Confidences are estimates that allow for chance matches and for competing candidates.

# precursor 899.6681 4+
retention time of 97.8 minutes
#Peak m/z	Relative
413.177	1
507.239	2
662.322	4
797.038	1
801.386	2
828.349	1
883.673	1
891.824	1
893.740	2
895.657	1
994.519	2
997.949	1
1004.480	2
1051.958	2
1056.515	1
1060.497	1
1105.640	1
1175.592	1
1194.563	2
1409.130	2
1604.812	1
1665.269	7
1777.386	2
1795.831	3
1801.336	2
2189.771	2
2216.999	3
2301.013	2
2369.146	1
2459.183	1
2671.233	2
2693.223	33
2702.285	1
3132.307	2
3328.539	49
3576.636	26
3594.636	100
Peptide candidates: {"EHPWEVM[+15.9949]PDLYFYRDPEEIEKEEQ[+0.9840]AAAEK": "30%", "EHPW[+15.9949]EVMPDLYFYRDPEEIEKEEQ[+0.9840]AAAEK": "10%"}
Labelled peaks for the first candidate:
y14^2: 801.386
b15^2: 997.949
y9: 1004.480
y27^2: 1665.269
y20: 2459.183
y22: 2671.233
b21-18: 2702.285

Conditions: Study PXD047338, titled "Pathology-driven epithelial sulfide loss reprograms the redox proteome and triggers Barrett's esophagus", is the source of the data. Taxonomy: Homo sapiens. Sample details: material: esophageal biopsy. Protease: trypsin. Spectra were acquired on timsTOF Pro 2.